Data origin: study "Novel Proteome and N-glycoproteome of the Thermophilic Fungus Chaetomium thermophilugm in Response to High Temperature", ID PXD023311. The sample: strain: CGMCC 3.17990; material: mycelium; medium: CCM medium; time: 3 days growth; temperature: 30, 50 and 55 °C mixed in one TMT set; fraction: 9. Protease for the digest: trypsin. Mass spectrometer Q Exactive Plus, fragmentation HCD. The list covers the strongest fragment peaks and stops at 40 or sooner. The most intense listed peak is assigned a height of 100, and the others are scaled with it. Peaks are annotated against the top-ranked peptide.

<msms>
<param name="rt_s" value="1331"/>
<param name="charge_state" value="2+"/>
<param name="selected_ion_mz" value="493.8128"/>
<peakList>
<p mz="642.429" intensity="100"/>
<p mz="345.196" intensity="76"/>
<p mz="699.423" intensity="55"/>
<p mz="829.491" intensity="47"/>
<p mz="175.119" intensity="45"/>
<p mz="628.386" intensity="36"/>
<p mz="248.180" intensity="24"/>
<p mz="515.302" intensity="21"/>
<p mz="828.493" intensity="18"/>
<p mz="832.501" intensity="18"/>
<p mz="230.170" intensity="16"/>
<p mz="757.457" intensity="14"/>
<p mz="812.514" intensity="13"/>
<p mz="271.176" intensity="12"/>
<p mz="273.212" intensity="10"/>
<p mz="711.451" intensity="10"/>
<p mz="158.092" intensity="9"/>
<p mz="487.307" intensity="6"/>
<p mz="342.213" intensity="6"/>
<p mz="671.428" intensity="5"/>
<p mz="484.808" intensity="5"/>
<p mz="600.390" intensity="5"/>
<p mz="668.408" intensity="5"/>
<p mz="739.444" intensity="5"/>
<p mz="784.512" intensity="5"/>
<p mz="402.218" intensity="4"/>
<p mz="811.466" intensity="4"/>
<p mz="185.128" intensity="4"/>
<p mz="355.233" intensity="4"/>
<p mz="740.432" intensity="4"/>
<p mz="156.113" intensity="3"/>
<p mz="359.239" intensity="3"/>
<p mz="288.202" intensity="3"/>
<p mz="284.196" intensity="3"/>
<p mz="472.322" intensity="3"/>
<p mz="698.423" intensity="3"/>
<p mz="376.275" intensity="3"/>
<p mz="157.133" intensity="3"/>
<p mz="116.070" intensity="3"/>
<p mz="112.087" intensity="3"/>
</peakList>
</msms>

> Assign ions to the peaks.
175.119 y1, 288.202 y2, 359.239 y3, 472.322 y4, 642.429 y6, 345.196 b1, 402.218 b2, 515.302 b3, 628.386 b4, 699.423 b5, 812.514 b6, 158.092 y1-NH3, 271.176 y2-NH3, 342.213 y3-NH3, 487.307 a3, 600.390 a4, 671.428 a5, 784.512 a6, 484.808 parent-H2O^2, 157.133 internal-LA-CO, 185.128 internal-LA, 284.196 internal-GIL, 355.233 internal-GILA, 112.087 imm. R-NH3, 230.170 tag ion

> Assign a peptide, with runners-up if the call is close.
[TMT6plex]-N[Deamidated]GILALR
Conf.: very high

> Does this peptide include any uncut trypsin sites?
There are none.